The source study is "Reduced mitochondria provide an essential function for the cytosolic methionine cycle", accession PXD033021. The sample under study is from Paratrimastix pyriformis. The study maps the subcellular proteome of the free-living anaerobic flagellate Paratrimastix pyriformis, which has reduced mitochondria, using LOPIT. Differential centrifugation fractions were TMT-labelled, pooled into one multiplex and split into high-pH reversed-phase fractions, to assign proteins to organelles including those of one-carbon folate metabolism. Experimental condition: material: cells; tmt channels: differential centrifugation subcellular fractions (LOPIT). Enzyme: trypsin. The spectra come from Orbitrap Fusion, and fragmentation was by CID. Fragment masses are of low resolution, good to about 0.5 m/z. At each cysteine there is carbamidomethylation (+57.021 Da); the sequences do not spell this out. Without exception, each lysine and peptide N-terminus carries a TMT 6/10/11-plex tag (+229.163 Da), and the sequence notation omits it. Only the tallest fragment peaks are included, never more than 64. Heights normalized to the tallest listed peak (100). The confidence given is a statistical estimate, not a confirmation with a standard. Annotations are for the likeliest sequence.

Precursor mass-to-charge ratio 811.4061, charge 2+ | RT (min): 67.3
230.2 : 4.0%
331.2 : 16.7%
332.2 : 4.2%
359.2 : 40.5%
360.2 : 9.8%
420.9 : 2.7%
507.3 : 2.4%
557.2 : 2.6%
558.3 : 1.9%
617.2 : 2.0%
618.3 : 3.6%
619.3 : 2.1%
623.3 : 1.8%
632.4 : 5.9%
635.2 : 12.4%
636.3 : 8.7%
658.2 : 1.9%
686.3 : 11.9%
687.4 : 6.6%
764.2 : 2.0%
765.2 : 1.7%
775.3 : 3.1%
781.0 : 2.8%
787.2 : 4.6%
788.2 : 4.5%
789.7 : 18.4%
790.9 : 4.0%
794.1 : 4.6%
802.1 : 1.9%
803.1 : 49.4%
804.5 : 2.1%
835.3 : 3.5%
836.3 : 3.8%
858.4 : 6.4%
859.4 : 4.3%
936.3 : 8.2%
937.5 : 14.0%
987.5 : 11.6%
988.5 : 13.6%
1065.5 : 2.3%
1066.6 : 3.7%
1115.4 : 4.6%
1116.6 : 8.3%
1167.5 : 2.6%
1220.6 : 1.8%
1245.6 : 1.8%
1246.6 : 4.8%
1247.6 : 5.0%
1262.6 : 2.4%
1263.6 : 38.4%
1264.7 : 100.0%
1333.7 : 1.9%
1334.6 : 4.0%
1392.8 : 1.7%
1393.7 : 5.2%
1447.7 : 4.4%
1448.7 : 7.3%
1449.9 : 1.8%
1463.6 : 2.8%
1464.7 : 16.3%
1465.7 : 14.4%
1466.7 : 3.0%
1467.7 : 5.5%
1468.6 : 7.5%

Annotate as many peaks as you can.
507.3 is y4+, 635.2 is y5+ +Q, 835.3 is y7+ +AE, 936.3 is y8+ +T, 1065.5 is y9+ +E, 1263.6 is y11+ +PT, 632.4 is y11++, 359.2 is b1+ +E, 557.2 is b3+ +PT, 686.3 is b4+ +E, 858.4 is b6+ +TA, 987.5 is b7+ +E, 1115.4 is b8+ +Q, 1262.6 is b9+ +F, 1333.7 is b10+ +A, 1447.7 is b11+ +N, 618.3 is y5-NH3+, 1246.6 is y11-NH3+, 331.2 is a1+, 687.4 is b4+ isotope, 859.4 is b6+ isotope

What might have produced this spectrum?
EPTETAEQFANR
Confidence: very high
Also possible: none